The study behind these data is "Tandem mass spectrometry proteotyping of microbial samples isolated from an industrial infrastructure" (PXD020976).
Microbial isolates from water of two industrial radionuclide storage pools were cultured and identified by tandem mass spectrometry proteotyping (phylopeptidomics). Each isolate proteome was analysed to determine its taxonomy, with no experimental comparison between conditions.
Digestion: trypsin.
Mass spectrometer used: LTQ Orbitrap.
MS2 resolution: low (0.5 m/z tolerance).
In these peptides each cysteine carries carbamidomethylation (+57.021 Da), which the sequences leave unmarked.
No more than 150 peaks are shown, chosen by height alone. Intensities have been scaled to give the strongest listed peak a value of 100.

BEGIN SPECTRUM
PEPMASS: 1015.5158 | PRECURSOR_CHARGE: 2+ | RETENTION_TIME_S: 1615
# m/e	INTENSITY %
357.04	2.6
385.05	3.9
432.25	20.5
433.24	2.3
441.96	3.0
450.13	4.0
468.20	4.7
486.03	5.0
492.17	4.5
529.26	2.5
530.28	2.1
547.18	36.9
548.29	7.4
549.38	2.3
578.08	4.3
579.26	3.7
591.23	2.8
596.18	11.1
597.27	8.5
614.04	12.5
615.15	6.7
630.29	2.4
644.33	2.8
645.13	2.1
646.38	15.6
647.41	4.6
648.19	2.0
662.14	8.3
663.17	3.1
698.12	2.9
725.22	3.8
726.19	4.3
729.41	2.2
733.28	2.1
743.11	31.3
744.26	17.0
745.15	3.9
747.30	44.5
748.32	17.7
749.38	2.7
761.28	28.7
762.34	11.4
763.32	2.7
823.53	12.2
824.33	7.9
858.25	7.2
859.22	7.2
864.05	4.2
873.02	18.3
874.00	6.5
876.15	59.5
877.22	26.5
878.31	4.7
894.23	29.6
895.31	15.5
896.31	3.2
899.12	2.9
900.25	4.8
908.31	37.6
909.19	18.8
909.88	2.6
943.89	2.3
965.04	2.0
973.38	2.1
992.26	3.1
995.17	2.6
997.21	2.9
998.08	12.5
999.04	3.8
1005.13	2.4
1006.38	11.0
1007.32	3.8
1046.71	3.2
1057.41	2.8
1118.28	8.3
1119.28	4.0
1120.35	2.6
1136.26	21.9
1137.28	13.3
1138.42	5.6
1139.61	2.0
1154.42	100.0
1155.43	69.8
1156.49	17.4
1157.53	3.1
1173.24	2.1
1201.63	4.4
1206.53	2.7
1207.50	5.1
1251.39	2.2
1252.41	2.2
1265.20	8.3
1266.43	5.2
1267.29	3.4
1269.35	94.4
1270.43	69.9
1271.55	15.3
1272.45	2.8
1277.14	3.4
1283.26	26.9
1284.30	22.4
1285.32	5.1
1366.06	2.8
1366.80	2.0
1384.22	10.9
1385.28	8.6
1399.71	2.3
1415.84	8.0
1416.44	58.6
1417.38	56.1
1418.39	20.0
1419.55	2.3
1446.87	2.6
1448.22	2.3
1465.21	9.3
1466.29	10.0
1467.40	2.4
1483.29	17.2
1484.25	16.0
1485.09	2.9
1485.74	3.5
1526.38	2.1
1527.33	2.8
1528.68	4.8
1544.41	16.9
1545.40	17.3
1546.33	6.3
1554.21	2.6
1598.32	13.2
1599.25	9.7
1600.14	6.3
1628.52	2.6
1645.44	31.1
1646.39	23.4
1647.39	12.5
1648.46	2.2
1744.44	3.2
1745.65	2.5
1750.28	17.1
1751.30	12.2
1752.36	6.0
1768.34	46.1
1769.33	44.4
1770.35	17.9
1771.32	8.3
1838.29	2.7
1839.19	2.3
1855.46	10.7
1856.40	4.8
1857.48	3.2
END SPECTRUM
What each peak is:
mz,ion
432.25,y4
547.18,y5 +D
646.38,y6 +V
747.30,y7 +T
894.23,y8 +F
1057.41,y9 +Y
1154.42,y10 +P
1269.35,y11 +D
1416.44,y12 +F
1544.41,y13 +Q
1645.44,y14 +T
823.53,y14++
873.02,y15++ +V
908.31,y16++ +A
385.05,b4
486.03,b5 +T
614.04,b6 +Q
761.28,b7 +F
876.15,b8 +D
973.38,b9 +P
1136.26,b10 +Y
1283.26,b11 +F
1384.22,b12 +T
1483.29,b13 +V
1598.32,b14 +D
1855.46,b17 +GIS
1251.39,y11-H2O
1252.41,y11-NH3
1628.52,y14-NH3
468.20,b5-H2O
596.18,b6-H2O
743.11,b7-H2O
858.25,b8-H2O
859.22,b8-NH3
1118.28,b10-H2O
733.28,a7
1006.38,prec-H2O++
433.24,y4 M+1
548.29,y5 M+1
615.15,b6 M+1
647.41,y6 M+1
748.32,y7 M+1
762.34,b7 M+1
877.22,b8 M+1
895.31,y8 M+1
1137.28,b10 M+1
1155.43,y10 M+1
1270.43,y11 M+1
1284.30,b11 M+1
1385.28,b12 M+1
1417.38,y12 M+1
1484.25,b13 M+1
1545.40,y13 M+1
1599.25,b14 M+1
1646.39,y14 M+1
1856.40,b17 M+1
Likeliest peptide: TIAVTQFDPYFTVDGISR, high
PTMs: none
Molecular formula: C93H140N22O29
Share of listed intensity explained: 68%
Cleavages seen: 14 of 17
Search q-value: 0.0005
From protein: Outer membrane protein assembly factor BamA (bamA, A0A2N4TMG2)
Position in protein: 474-491
Precursor neutral mass: 2029.017 Da
Residues the ladder does not order: T1-I2, G15-S17